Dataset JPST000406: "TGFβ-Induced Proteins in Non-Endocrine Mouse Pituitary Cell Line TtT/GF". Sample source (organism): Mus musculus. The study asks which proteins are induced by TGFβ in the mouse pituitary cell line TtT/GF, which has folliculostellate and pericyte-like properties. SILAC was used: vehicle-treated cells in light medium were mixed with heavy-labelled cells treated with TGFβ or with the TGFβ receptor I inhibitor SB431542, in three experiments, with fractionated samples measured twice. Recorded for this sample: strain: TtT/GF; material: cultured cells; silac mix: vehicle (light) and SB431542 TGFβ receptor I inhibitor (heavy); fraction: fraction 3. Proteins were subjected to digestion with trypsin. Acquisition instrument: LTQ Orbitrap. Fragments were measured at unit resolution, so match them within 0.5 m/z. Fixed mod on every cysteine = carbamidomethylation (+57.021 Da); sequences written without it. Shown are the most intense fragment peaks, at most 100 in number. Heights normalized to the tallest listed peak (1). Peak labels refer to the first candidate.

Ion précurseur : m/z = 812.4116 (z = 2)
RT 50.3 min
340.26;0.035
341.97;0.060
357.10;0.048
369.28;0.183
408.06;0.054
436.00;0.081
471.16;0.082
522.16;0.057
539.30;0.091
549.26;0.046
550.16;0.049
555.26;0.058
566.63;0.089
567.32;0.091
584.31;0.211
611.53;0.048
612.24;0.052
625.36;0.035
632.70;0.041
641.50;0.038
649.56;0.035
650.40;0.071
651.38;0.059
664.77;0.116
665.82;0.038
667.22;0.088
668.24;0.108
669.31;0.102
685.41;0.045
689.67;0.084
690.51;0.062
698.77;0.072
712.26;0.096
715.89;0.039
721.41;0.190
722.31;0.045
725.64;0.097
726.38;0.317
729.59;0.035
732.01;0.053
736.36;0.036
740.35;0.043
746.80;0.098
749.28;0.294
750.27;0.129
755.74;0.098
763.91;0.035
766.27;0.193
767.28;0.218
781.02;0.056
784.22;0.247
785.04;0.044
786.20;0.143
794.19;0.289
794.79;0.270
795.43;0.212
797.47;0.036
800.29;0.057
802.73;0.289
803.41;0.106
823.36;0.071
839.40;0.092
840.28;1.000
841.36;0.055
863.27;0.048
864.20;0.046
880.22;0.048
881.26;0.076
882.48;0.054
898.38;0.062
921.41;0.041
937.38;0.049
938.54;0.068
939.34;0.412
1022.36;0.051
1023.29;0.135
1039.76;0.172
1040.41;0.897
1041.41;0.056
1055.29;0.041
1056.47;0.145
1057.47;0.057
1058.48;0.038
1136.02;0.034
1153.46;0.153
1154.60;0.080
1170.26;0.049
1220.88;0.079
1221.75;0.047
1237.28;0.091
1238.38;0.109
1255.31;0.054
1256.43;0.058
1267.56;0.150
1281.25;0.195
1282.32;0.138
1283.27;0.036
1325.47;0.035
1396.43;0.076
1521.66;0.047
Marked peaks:
555.26  y4
612.24  y5
726.38  y7
840.28  y8
939.34  y9
1040.41  y10
1153.46  y11
1267.56  y12
698.77  y13²⁺
755.74  y14²⁺
357.10  b3
471.16  b4
584.31  b5
685.41  b6
784.22  b7
898.38  b8
823.36  y8-NH3
921.41  y9-H2O
1022.36  y10-H2O
746.80  y14-H2O²⁺
567.32  b5-NH3
667.22  b6-H2O
668.24  b6-NH3
766.27  b7-H2O
767.28  b7-NH3
881.26  b8-NH3
937.38  b9-H2O
1325.47  b13-NH3
803.41  precursor-H2O²⁺
785.04  b7 isotope
841.36  y8 isotope
1154.60  y11 isotope
Leading candidate: LNENLTVNGGGWSEK[Label:13C(6)]
Confidence: 99%
Also possible: n/a
Elemental formula: C63[13C]6H108N20O25
Mass error: +5.6 ppm
Intensity explained: 47%
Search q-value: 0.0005
Source protein: Protein LYRIC (Mtdh, Q80WJ7)
Taxon: Mus musculus
Precursor neutral mass: 1622.809 Da